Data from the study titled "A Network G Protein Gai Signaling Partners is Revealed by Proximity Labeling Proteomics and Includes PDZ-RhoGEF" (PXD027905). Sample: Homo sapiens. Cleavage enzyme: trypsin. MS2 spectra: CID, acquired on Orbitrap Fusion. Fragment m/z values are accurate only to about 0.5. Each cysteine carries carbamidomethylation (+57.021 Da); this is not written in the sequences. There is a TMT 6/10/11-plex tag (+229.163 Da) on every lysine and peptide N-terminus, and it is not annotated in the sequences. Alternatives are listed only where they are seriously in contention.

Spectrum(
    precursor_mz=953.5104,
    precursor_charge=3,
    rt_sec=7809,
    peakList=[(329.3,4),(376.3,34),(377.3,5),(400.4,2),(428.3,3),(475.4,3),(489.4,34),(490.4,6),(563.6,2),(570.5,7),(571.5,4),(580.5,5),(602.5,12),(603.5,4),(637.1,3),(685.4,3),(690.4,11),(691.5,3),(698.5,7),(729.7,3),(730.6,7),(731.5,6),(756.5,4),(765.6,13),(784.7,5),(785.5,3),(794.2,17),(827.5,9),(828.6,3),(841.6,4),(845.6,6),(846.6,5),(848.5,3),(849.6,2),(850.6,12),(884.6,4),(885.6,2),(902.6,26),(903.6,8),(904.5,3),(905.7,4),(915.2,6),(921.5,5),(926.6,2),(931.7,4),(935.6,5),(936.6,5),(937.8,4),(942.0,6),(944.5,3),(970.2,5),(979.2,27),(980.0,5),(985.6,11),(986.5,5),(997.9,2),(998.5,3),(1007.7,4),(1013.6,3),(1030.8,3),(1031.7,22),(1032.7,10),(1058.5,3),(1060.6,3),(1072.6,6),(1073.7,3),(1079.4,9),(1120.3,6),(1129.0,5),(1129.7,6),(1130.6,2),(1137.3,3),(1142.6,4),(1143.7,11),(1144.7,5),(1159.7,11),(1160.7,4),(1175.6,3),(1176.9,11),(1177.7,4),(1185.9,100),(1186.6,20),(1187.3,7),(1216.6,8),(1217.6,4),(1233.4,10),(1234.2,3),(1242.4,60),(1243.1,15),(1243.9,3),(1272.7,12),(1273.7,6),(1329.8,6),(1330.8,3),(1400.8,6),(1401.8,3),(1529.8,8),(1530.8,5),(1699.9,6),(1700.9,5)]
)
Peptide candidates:
  VAGIQEGTSAEQEGLQEGDQILK [firm]
Modified residues: only the fixed ones
Chemical formula: C116[13C]8H206N30[15N]2O44
Precursor error: +0.7 ppm
Matched intensity: 69%
Backbone bonds with an ion: 19 of 22
Source protein: Tight junction protein 2 (TJP2, Q9UDY2)
Location: 535-557
Species: Homo sapiens
Measured neutral mass: 2857.509 Da
Termini: one end was not made by the enzyme
Fragment assignments:
b21++	1185.9
b22++	1242.4
y2+	489.4
y1+	376.3
b17++ or y16-H2O++	979.2
y6+	902.6
y7+	1031.7
y12++ or b14++	794.2
b13++	765.6
b11+	1272.7
y3+	602.5
b15++	850.6
b10+	1143.7
b21-H2O++	1176.9
b8+	985.6
y8+	1159.7
y7+ M+1	1032.7
b22-H2O++	1233.4
b6+	827.5
y6+ M+1	903.6
b13+	1529.8
b5+	698.5
y4+	730.6
b4+	570.5
b9+	1072.6
y10+	1329.8
y5+	845.6
b11+ M+1	1273.7
b15+	1699.9
b12+	1400.8
y2+ M+1	490.4
y1+ M+1	377.3
b15+ M+1	1700.9
b13+ M+1	1530.8
b10+ M+1	1144.7
b8+ M+1	986.5
y3+ M+1	603.5
y8+ M+1	1160.7
y8-NH3+	1142.6
b1+	329.3
b9+ M+1	1073.7
y10+ M+1	1330.8
b12+ M+1	1401.8
y7-H2O+	1013.6
b2+	400.4